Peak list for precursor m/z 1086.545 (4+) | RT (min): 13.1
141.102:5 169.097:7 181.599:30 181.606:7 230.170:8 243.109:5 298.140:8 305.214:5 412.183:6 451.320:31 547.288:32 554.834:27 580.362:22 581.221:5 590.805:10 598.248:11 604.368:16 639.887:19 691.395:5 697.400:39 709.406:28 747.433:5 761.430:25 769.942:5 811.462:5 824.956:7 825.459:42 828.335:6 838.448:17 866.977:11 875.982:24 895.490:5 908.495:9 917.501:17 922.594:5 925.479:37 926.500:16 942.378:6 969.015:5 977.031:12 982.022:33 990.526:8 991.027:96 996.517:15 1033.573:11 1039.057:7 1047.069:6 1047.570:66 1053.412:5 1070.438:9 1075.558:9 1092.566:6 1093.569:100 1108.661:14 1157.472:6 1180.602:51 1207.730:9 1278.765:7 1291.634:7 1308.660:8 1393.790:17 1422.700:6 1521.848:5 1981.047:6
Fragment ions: 141.102 -> internal PA-CO; 169.097 -> internal PA; 243.109 -> internal NQ; 298.140 -> internal PAE; 305.214 -> cleaved tag; 412.183 -> internal PAEN; 451.320 -> y1+; 547.288 -> y7++; 554.834 -> b5++; 580.362 -> y2+; 590.805 -> y8++; 598.248 -> internal PAENGE; 604.368 -> b6++; 639.887 -> b7++; 691.395 -> y3-H2O+; 697.400 -> b8++; 709.406 -> y3+; 747.433 -> internal K[+304.2071]QAD; 761.430 -> b9++; 825.459 -> b10++; 838.448 -> y4+; 866.977 -> b11-H2O++; 875.982 -> b11++; 917.501 -> b12-H2O++; 922.594 -> b3+; 925.479 -> y5+; 926.500 -> b12++; 982.022 -> b13-H2O++; 991.027 -> b13++; 996.517 -> y6+; 1039.057 -> b14-NH3++; 1047.570 -> b14++; 1075.558 -> y7-H2O+; 1093.569 -> y7+; 1108.661 -> b5+; 1180.602 -> y8+; 1207.730 -> b6+; 1278.765 -> b7+; 1291.634 -> y9-NH3+; 1308.660 -> y9+; 1393.790 -> b8+; 1422.700 -> y10+; 1521.848 -> b9+; 1981.047 -> b13+
Candidate sequences:
* [+304.2071]-GK[+304.2071]QADVADQQTTELPAENGETENQSPASEEEK[+304.2071] - 99%
PTMs: a TMTpro tag on the N-terminus, a TMTpro tag on K2 and a TMTpro tag on K32 | Taxon: Mus musculus | Measured neutral mass: 4342.151 Da

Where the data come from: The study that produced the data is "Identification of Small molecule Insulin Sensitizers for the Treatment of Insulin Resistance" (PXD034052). In terms of species, the sample is from Mus musculus. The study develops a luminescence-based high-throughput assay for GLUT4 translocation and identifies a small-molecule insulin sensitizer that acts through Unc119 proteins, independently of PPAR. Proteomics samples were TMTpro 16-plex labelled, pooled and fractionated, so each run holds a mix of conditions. The sample: multiplex: pooled TMTpro-16plex channels of mixed experimental conditions. Proteins were proteolysed with trypsin. Setup: Orbitrap Eclipse, HCD.